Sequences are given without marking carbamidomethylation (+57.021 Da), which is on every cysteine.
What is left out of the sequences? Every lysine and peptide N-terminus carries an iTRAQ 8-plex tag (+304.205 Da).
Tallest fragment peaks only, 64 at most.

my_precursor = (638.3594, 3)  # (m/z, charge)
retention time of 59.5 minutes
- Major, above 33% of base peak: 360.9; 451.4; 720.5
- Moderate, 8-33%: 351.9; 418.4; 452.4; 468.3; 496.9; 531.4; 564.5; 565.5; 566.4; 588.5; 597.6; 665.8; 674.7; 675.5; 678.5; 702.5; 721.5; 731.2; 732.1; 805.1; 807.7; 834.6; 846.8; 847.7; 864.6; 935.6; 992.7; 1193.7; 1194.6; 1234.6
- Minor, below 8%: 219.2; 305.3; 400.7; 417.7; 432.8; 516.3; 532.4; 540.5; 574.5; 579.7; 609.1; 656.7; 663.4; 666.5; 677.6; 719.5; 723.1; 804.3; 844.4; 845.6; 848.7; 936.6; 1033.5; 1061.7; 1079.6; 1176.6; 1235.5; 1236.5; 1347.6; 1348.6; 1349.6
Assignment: LLFEGAGSNPGDK - almost certain
Bonds covered: 11 of 12; Residues whose order the peaks leave open: P10-G11
Marked peaks:
360.9,y4++
417.7,y5++
418.4,b1
451.4,y1
452.4,y1 13C
468.3,b6++
496.9,b7++
516.3,y8-H2O++
531.4,b2
532.4,b2 13C
540.5,b8++
566.4,y2
588.5,b9-H2O++
597.6,b9++
674.7,b11++
678.5,b3
702.5,y4-H2O
720.5,y4
721.5,y4 13C
723.1,b12-H2O++
807.7,b4
834.6,y5
864.6,b5
935.6,b6
936.6,b6 13C
992.7,b7
1061.7,b8-H2O
1079.6,b8
1193.7,b9
1194.6,b9 13C

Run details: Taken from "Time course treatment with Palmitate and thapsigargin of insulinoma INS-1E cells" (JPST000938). The sample analysed here came from Rattus rattus. Experimental condition: material: INS-1E insulinoma cells; strain: INS-1E. Peptides were generated by digestion with trypsin. MS2 spectra: CID, acquired on LTQ Orbitrap Velos. Fragment m/z values are accurate only to about 0.5.